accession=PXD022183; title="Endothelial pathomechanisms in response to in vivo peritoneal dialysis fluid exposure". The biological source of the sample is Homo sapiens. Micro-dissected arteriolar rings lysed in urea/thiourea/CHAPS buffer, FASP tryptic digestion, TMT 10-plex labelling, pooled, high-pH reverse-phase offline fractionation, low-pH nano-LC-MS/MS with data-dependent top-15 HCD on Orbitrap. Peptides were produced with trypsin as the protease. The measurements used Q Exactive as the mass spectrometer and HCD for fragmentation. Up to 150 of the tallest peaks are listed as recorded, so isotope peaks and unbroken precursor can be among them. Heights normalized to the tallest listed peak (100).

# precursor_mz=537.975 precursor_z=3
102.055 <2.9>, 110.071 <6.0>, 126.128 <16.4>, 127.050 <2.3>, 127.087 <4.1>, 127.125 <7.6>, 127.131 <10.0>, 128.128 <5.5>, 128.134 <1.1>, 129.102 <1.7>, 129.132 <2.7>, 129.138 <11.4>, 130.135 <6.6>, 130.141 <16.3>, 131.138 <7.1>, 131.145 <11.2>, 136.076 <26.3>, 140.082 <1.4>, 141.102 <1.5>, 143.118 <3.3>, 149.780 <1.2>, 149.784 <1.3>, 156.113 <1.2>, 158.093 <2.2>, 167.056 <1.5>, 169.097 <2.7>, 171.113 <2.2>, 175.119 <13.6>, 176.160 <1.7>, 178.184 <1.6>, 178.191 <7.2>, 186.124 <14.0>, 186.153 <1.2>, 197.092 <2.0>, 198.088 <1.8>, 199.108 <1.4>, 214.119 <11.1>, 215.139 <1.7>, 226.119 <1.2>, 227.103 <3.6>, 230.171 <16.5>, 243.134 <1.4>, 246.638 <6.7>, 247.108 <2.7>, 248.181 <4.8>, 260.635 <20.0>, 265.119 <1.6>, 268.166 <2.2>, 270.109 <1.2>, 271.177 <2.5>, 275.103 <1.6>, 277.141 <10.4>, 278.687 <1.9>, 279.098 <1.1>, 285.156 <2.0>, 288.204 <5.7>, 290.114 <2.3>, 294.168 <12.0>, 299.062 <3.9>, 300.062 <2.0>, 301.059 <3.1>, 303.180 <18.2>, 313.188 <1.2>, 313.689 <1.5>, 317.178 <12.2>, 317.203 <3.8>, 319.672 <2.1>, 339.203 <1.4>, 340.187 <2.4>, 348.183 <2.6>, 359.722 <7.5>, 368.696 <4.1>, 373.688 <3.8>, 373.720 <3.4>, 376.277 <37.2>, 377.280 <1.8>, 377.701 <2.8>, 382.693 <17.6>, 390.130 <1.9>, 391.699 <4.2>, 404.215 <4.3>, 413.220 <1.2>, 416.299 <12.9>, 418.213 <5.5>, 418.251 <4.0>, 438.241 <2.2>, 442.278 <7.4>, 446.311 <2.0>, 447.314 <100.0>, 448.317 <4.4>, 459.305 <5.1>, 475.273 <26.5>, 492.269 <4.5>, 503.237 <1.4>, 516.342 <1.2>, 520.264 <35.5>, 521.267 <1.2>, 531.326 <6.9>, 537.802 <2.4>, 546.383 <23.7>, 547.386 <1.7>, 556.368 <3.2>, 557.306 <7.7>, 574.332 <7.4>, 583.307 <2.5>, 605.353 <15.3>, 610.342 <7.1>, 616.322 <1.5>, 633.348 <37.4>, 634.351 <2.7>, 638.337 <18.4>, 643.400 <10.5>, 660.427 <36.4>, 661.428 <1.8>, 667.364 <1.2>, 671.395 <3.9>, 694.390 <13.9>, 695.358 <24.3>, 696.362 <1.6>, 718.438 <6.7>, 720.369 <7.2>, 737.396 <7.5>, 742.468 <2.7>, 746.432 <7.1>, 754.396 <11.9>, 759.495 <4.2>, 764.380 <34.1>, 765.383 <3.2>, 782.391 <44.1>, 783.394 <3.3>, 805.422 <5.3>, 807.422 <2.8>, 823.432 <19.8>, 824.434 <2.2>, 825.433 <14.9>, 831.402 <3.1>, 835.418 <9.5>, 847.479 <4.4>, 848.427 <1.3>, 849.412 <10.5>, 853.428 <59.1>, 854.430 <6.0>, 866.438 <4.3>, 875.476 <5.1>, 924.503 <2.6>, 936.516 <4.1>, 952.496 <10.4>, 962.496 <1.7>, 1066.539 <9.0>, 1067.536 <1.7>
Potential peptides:
  (+229.16)-STGYGSAVNVAK(+229.16) | 99%
Modified residues: a TMT 6/10/11-plex tag on the N-terminus and a TMT 6/10/11-plex tag on K12 | Molecular formula: C65[13C]8H120N16[15N]2O22 | Monoisotopic mass: 1610.9034 Da | Explained intensity: 57% | Bond coverage: 11 of 11 | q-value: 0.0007 | Neutral mass: 1610.903 Da | Termini: one end was not made by the enzyme | Order not fixed by the main ion series: none
Peak identities: 126.128 [reporter ion] | 127.125 [reporter ion] | 127.131 [reporter ion] | 128.128 [reporter ion] | 128.134 [reporter ion] | 129.132 [reporter ion] | 129.138 [reporter ion] | 130.135 [reporter ion] | 130.141 [reporter ion] | 131.138 [reporter ion] | 131.145 [reporter ion] | 136.076 [imm(Y)] | 143.118 [internal AV-CO] | 171.113 [internal AV] | 186.124 [internal VN-CO] | 214.119 [internal VN] | 230.171 [whole tag] | 285.156 [internal AVN] | 313.188 [internal VNV] | 317.203 [b1] | 376.277 [y1] | 377.280 [y1 isotope] | 418.251 [b2] | 447.314 [y2] | 448.317 [y2 isotope] | 475.273 [b3] | 546.383 [y3] | 547.386 [y3 isotope] | 610.342 [a4] | 638.337 [b4] | 643.400 [y4-NH3] | 660.427 [y4] | 661.428 [y4 isotope] | 667.364 [a5] | 695.358 [b5] | 696.362 [b5 isotope] | 742.468 [y5-NH3] | 754.396 [a6] | 759.495 [y5] | 764.380 [b6-H2O] | 765.383 [b6-H2O isotope] | 782.391 [b6] | 783.394 [b6 isotope] | 825.433 [a7] | 835.418 [b7-H2O] | 853.428 [b7] | 854.430 [b7 isotope] | 924.503 [a8] | 952.496 [b8] | 1066.539 [b9] | 1067.536 [b9 isotope]